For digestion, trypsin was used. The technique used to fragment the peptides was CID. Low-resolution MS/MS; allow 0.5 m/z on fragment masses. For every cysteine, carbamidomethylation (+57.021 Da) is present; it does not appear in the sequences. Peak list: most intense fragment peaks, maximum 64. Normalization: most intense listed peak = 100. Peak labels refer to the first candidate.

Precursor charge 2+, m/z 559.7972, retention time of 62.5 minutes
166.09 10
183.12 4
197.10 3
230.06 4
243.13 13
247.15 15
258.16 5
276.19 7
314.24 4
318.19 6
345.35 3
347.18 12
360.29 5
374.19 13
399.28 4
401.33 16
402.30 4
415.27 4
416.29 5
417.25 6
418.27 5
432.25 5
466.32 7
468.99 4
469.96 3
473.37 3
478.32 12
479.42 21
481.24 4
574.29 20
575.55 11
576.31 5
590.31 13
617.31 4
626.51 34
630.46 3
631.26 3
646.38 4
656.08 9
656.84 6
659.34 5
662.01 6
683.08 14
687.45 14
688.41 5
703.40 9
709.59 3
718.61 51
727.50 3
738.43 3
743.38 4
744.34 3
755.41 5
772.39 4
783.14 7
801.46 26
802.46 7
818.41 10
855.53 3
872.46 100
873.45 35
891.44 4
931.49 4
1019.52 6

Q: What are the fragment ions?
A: 247.15 -> b2+; 258.16 -> y2-H2O+; 276.19 -> y2+; 318.19 -> b3+; 347.18 -> y3+; 401.33 -> y7++; 415.27 -> b4-NH3+; 432.25 -> b4+; 574.29 -> y5+; 659.34 -> b6+; 687.45 -> y6+; 688.41 -> y6+ iso1; 755.41 -> b7-NH3+; 772.39 -> b7+; 801.46 -> y7+; 802.46 -> y7+ iso1; 855.53 -> y8-NH3+; 872.46 -> y8+; 873.45 -> y8+ iso1; 1019.52 -> y9+

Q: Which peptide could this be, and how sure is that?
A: VM(+15.99)ANLNIAEK
Confidence: 99%
Alternatives: none found

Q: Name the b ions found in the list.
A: b2, b3, b4, b6 and b7.

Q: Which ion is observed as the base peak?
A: The ion at m/z 872.46 is y8+, corresponding to the last 8 residues (ANLNIAEK), charge 1+.

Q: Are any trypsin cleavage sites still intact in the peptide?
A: No missed cleavages.